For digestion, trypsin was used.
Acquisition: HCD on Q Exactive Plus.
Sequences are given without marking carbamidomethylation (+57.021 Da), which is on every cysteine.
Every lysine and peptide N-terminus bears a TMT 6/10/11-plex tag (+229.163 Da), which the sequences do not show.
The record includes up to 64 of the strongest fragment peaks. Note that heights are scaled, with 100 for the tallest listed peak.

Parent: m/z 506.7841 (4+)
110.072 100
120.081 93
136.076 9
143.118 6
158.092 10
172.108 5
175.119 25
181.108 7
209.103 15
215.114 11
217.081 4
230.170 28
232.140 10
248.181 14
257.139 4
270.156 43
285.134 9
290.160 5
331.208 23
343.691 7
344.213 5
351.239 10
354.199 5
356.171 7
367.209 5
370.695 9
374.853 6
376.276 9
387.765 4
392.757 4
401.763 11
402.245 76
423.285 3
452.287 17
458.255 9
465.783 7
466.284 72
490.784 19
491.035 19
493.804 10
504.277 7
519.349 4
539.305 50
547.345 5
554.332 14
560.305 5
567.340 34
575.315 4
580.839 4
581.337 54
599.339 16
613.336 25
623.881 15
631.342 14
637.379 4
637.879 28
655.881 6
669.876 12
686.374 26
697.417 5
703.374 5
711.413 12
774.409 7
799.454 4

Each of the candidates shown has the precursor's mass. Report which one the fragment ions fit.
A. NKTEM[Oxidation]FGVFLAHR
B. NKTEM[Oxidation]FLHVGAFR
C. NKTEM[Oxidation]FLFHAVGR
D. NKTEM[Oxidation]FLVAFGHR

It is C, NKTEM[Oxidation]FLFHAVGR.

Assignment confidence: 0.99
Interpreted peaks:
110.07  immonium H
120.08  immonium F
158.09  y1-NH3
175.12  y1
181.11  int. HA-CO
209.10  int. HA
215.11  y2-NH3
230.17  whole tag
232.14  y2
257.14  int. FH-CO
270.16  y5(2+)
285.13  int. FH
331.21  y3
343.69  y6(2+)
344.21  b1
351.24  b2(2+)
356.17  int. FHA
392.76  b3-H2O(2+)
401.76  b3(2+)
402.25  y4
466.28  b4(2+)
490.78  parent-CH4SO(4+)
491.04  parent-CH4SO(4+)+i
539.31  y5
613.34  b6(2+)
669.88  b7(2+)
686.37  y6
799.45  y7